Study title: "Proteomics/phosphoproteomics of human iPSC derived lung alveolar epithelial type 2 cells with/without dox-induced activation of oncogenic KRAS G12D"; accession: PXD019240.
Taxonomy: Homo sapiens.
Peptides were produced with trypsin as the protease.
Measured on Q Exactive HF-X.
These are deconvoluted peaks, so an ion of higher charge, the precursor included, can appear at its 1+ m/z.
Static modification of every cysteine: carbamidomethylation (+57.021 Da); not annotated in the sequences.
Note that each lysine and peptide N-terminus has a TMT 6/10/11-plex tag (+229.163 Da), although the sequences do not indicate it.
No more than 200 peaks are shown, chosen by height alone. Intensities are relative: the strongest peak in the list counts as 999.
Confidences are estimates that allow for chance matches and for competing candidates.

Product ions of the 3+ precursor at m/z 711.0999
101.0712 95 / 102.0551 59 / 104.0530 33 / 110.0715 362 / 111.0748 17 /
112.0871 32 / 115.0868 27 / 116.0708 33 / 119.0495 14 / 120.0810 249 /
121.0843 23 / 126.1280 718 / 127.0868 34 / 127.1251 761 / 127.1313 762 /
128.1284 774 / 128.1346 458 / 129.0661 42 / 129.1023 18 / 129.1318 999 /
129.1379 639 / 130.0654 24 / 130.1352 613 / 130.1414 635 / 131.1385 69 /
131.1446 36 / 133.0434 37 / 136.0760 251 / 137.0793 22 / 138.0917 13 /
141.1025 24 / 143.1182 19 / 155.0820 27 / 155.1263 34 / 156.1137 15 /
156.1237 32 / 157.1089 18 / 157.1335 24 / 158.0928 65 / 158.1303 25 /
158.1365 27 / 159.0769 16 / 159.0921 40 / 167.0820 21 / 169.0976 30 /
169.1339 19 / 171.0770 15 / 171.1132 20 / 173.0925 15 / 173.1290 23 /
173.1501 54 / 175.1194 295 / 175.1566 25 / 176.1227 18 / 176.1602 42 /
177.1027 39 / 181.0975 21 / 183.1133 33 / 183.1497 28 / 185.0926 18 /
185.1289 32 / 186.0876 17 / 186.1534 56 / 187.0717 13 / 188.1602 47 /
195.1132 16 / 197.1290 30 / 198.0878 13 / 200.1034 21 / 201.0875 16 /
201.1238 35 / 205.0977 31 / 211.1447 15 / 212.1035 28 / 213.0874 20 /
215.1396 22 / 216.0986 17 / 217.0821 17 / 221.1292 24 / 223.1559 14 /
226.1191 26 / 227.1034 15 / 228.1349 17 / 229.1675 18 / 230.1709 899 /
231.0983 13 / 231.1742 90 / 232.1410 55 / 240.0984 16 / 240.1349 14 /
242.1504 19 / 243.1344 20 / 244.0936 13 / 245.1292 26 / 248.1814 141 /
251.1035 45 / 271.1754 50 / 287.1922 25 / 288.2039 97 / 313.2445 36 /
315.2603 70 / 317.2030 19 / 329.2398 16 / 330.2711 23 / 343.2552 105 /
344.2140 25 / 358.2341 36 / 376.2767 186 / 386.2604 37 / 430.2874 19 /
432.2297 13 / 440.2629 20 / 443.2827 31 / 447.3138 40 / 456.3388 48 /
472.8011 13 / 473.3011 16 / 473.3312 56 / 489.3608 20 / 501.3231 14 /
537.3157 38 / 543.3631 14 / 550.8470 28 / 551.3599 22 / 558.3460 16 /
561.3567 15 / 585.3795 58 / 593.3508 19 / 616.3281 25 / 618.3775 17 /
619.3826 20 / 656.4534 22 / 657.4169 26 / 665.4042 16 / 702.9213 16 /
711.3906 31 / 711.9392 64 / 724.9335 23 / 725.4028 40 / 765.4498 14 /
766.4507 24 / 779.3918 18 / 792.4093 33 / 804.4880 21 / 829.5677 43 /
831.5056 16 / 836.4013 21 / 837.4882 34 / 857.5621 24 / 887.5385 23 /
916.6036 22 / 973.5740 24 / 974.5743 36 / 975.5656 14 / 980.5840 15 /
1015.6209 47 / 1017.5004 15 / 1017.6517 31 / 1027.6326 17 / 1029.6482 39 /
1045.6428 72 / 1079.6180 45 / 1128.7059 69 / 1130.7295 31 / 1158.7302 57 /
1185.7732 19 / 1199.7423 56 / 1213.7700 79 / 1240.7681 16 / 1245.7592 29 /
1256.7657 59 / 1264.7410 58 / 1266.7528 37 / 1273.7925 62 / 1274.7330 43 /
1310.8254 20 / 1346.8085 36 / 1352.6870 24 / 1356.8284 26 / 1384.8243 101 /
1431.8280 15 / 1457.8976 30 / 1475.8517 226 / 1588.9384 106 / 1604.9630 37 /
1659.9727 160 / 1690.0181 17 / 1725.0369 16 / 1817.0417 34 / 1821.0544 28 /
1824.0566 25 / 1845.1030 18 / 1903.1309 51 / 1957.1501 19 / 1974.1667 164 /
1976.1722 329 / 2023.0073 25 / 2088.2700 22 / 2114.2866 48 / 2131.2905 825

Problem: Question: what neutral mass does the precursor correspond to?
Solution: Subtract 1.00728 from the m/z and multiply the result by 3: 2130.278 Da.

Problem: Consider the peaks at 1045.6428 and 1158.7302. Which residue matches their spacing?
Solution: A difference of 113.0874 is observed; it matches leucine or isoleucine (L/I), residue mass 113.0841.

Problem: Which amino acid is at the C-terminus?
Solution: Arginine (R)

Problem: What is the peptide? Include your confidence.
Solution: GGVGKSTISTELALALR
Probability correct: 99%

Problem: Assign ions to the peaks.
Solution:
mz,ion
102.0551,E immonium
112.0871,R-NH3 immonium
126.1280,reporter
127.1251,reporter
127.1313,reporter
128.1284,reporter
128.1346,reporter
129.1318,reporter
129.1379,reporter
130.1352,reporter
130.1414,reporter
131.1385,reporter
131.1446,reporter
157.1089,y1-H2O
158.0928,y1-NH3
175.1194,y1
176.1227,y1 isotope
230.1709,cleaved tag
231.1742,cleaved tag isotope
271.1754,y2-NH3
287.1922,b1
288.2039,y2
344.2140,b2
443.2827,b3
472.8011,b6++
543.3631,y5
656.4534,y6
829.5677,a5
857.5621,b5
973.5740,y9
1017.6517,a7
1027.6326,b7-H2O
1045.6428,b7
1130.7295,a8
1158.7302,b8
1245.7592,b9
1274.7330,y12
1346.8085,b10
1475.8517,b11
1588.9384,b12
1659.9727,b13
1845.1030,y16
2131.2905,p